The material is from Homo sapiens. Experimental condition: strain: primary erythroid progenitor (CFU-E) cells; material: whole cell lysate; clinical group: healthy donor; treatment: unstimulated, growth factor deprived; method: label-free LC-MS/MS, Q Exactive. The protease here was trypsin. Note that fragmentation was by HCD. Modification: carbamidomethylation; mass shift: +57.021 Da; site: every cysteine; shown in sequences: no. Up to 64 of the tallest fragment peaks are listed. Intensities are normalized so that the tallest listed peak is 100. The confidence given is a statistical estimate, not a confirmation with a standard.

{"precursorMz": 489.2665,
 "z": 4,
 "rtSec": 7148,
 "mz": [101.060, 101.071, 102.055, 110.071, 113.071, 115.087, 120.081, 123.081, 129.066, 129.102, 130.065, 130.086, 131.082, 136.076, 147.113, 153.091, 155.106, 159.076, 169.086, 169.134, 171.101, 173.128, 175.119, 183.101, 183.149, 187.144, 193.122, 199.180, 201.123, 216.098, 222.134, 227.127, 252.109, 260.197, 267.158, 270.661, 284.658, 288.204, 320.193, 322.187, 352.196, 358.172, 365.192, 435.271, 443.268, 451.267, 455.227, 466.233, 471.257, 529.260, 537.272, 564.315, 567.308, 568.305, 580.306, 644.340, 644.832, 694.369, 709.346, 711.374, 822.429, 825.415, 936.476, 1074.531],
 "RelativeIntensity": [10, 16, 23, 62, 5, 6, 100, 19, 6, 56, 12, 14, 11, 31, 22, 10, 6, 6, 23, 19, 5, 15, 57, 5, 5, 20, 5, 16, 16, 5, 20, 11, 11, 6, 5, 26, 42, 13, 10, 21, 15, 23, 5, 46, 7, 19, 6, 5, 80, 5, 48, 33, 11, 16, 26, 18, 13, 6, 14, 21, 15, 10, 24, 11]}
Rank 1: GGKDIPVTIHNLEEYLR 99%
Modified residues: none; Elemental formula: C87H140N24O27; Share of listed intensity explained: 48%; Cleavages seen: 12 of 16; From protein: E3 ubiquitin-protein ligase TRIP12 (TRIP12, Q14669); Protein's organism: Homo sapiens; Residues whose order the peaks leave open: G1-D4, T8-I9
Peak labels: 175.119 is y1 | 288.204 is y2 | 451.267 is y3 | 580.306 is y4 | 709.346 is y5 | 822.429 is y6 | 936.476 is y7 | 537.272 is y8++ | 644.340 is y10++ | 358.172 is b4 | 471.257 is b5 | 568.305 is b6 | 284.658 is b6++ | 113.071 is b3-H2O++ | 227.127 is b5-H2O++ | 825.415 is b15-NH3++ | 173.128 is internal VT-CO | 201.123 is internal VT | 252.109 is internal HN | 352.196 is internal TIH | 365.192 is internal IHN | 102.055 is immonium E | 110.071 is immonium H | 136.076 is immonium Y